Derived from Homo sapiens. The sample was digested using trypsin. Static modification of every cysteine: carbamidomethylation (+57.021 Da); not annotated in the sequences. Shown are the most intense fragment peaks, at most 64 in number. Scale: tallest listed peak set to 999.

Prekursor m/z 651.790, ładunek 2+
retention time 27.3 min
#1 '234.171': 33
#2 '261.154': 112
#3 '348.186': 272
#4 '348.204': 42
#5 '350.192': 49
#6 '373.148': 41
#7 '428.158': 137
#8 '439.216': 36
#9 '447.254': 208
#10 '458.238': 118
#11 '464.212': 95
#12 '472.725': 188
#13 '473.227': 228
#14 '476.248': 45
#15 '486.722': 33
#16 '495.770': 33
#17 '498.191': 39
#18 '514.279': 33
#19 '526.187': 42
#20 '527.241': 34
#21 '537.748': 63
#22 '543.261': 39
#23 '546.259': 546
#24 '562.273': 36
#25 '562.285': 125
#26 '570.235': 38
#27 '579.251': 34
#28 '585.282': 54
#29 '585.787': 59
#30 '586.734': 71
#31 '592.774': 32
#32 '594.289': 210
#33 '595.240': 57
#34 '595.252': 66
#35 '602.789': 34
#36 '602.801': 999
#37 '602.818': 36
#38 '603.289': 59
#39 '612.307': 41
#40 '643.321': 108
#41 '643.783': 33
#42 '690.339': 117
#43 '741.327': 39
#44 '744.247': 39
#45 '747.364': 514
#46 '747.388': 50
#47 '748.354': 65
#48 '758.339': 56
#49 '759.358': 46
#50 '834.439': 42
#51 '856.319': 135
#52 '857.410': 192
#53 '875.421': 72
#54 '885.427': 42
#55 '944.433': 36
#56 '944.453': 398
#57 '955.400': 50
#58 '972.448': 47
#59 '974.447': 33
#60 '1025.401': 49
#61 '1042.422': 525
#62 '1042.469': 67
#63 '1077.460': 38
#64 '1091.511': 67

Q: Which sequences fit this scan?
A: LFS[Phospho]QGQDVSNK, probability 99%

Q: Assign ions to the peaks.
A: {"261.154": "y2", "348.186": "y3", "428.158": "b3", "447.254": "y4", "458.238": "b4-H3PO4", "472.725": "y9-H3PO4^2", "546.259": "y10-H3PO4^2", "562.285": "y5", "586.734": "y10-NH3^2", "595.252": "y10^2", "602.801": "prec-H3PO4^2", "643.321": "b6-H3PO4", "690.339": "y6", "747.364": "y7", "758.339": "b7-H3PO4", "856.319": "b7", "857.410": "b8-H3PO4", "875.421": "y8", "944.453": "b9-H3PO4", "955.400": "b8", "1025.401": "b9-NH3", "1042.422": "b9", "1091.511": "y10-H3PO4"}

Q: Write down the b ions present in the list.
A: b3, b7, b8 and b9.

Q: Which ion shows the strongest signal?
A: m/z 602.801 corresponds to prec-H3PO4^2, i.e. the whole peptide after loss of phosphoric acid.

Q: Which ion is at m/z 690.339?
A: Peak m/z 690.339 -> y6: the last 6 residues (QDVSNK), charge 1+.